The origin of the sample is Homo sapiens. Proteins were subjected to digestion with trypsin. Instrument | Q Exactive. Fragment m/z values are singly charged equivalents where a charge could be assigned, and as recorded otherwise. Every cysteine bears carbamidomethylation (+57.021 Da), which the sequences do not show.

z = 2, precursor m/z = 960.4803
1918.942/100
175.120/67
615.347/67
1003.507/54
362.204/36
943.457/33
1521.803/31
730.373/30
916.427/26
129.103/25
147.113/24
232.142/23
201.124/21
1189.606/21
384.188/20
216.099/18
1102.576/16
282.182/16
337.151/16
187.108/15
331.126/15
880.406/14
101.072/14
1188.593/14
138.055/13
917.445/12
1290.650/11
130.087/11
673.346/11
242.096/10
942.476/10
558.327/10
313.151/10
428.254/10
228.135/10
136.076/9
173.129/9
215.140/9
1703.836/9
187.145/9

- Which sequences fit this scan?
  LSVSGADTSVSSVDGPVSQK
Reliability: confident, 99%
Competing matches: none in contention

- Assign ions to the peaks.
  147.113 is y1+ | 362.204 is y3+ | 558.327 is y5+ | 615.347 is y6+ | 730.373 is y7+ | 1003.507 is y10+ | 1102.576 is y11+ | 1189.606 is y12+ | 1290.650 is y13+ | 201.124 is b2+ | 129.103 is y1-H2O+ | 130.087 is y1-NH3+ | 282.182 is b3-H2O+ | 173.129 is a2+ | 216.099 is internal-SGA | 331.126 is internal-SGAD | 101.072 is immonium Q